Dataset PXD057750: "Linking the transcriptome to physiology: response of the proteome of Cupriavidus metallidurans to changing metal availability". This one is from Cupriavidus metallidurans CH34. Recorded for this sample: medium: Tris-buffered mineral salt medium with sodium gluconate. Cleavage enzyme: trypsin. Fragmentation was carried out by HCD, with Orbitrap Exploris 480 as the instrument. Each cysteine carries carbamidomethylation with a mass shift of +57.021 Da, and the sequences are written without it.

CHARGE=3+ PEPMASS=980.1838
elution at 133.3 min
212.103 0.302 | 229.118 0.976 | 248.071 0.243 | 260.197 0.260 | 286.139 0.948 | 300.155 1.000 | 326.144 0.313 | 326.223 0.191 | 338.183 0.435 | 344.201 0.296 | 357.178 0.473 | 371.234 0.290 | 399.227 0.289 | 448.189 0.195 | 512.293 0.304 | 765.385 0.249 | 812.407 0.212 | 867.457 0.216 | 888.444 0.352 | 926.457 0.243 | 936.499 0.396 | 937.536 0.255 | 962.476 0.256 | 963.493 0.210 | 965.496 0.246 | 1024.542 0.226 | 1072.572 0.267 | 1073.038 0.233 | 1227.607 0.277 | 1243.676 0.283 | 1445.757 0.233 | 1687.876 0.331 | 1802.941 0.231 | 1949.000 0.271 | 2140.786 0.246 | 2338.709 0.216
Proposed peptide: LDAVAPNNPVFILESN[+0.9840]GHIAYVNSAALK
Est. probability: 0.85
Alternative assignments: something unlisted (prob. 0.15)
Precursor error: +2.0 ppm; Matched intensity: 45%; Organism: Cupriavidus metallidurans; Precursor neutral mass: 2937.530 Da; Order taken from the database: L1-D2, A5-N8, P9-I12, L13-N16, G17-A26, L27-K28
Peak annotations:
300.16 b3
229.12 b2
286.14 int DAV
357.18 int DAVA
1687.88 y16
326.14 int PNN
399.23 b4
1243.68 y12
1072.57 y20++
260.20 y2
965.50 y18-H2O++